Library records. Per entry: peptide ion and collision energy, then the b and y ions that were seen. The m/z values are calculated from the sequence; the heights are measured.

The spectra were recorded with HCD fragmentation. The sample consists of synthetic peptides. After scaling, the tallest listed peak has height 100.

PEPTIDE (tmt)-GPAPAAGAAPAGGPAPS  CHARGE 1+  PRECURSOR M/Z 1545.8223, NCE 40
203.1026   47 = y2
274.1397   2 = y3
287.1917   53 = b1
371.1925   2 = y4
384.2444   21 = b2
428.2140   2 = y5
455.2816   100 = b3
552.3343   12 = b4
623.3714   46 = b5
653.3253   5 = y8
694.4086   39 = b6
751.4300   70 = b7
822.4671   50 = b8
893.5042   17 = b9
990.5570   1 = b10
1061.5941   2 = b11
1118.6156   2 = b12
1175.6371   1 = b13

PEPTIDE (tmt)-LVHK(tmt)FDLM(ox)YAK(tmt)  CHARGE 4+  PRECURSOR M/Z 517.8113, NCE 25
224.1601   1 = y2 2+
290.1944   3 = b3 2+
305.6917   5 = y3 2+
312.8847   4 = b4 3+
361.9075   4 = b5 3+
376.2757   35 = y1
379.2094   11 = y4 2+
400.2498   38 = b6 3+
435.7515   5 = y5 2+
437.9445   41 = b7 3+
442.3227   2 = b2
447.3128   43 = y2
468.8234   5 = b4 2+
486.9563   100 = b8 3+
497.2878   3 = y8 3+
541.3107   25 = b9 3+
564.9897   12 = b10 3+
579.3816   1 = b3
599.8711   31 = b6 2+
610.3762   54 = y3
656.4131   28 = b7 2+
729.9308   24 = b8 2+
745.4281   2 = y8 2+
757.4116   8 = y4
811.4625   2 = b9 2+
870.4957   3 = y5
1132.5909   1 = y7

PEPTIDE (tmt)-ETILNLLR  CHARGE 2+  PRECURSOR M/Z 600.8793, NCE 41
175.1190   93 = y1
288.2030   8 = y2
359.2128   26 = b1
401.2871   7 = y3
460.2605   37 = b2
515.3300   8 = y4
573.3445   75 = b3
628.4141   11 = y5
686.4286   63 = b4
741.4981   9 = y6
800.4716   100 = b5
842.5458   31 = y7
913.5556   22 = b6

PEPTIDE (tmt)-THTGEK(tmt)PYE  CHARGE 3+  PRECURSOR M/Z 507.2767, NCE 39
148.0604   6 = y1
234.6420   25 = b2 2+
285.1659   25 = b3 2+
311.1237   45 = y2
313.6766   23 = b4 2+
331.2179   29 = b1
378.1979   27 = b5 2+
408.1765   41 = y3
468.2768   47 = b2
556.8268   100 = b6 2+
569.3245   5 = b3
626.3459   6 = b4
686.8849   2 = b8 2+
755.3885   23 = b5
765.4344   16 = y4
894.4770   3 = y5
951.4985   11 = y6
1052.5461   3 = y7

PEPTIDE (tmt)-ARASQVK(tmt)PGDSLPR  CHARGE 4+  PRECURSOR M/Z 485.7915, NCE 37
175.1190   21 = y1
229.1579   11 = b2 2+
264.6764   2 = b3 2+
272.1717   12 = y2
301.2073   2 = b1
308.1924   4 = b4 2+
371.1981   14 = y7 2+
372.2217   8 = b5 2+
385.2558   4 = y3
400.5923   15 = b7 3+
421.7559   5 = b6 2+
451.9504   2 = b9 3+
472.2878   75 = y4
490.2927   100 = b10 3+
519.3034   39 = b11 3+
549.8271   23 = y8 2+
556.9981   20 = b12 3+
587.3148   6 = y5
589.3490   13 = b13 3+
599.3613   15 = y9 2+
600.3849   8 = b7 2+
615.3776   4 = b4
644.3362   14 = y6
663.3906   4 = y10 2+
706.9066   5 = y11 2+
734.9354   8 = b10 2+
741.3890   57 = y7
743.4362   7 = b5
778.4515   9 = b11 2+
834.9935   2 = b12 2+
842.5046   6 = b6

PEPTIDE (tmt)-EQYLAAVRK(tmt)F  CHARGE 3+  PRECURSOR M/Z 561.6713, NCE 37
166.0863   17 = y1
359.2128   29 = b1
487.2714   65 = b2
517.3396   11 = y7 2+
523.3442   49 = y2
580.8349   18 = b8 2+
598.8713   11 = y8 2+
650.3347   100 = b3
662.9006   51 = y9 2+
834.4559   50 = b5
849.5508   9 = y5
905.4930   46 = b6
920.5879   19 = y6
1004.5614   7 = b7
1033.6720   13 = y7
1196.7354   8 = y8

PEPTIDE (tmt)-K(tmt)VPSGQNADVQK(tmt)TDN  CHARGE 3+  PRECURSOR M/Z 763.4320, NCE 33
133.0608   2 = y1
248.0877   2 = y2
294.2177   9 = b1 2+
343.7519   34 = b2 2+
349.1354   2 = y3
392.2783   2 = b3 2+
417.7296   2 = y5 2+
435.7943   11 = b4 2+
464.3050   8 = b5 2+
528.3343   28 = b6 2+
585.3558   44 = b7 2+
587.4281   13 = b1
620.8743   30 = b8 2+
678.3878   100 = b9 2+
686.4965   18 = b2
706.3933   19 = y4
727.9220   27 = b10 2+
791.9513   13 = b11 2+
801.8997   5 = y13 2+
834.4518   20 = y5
851.4339   1 = y14 2+
870.5813   2 = b4
927.6028   3 = b5
933.5203   19 = y6
970.5803   2 = b12 2+
1048.5472   13 = y7
1055.6614   4 = b6
1119.5844   6 = y8
1169.7042   2 = b7
1233.6273   5 = y9
1355.7683   4 = b9
1418.7073   2 = y11
1454.8368   2 = b10
1602.7921   3 = y13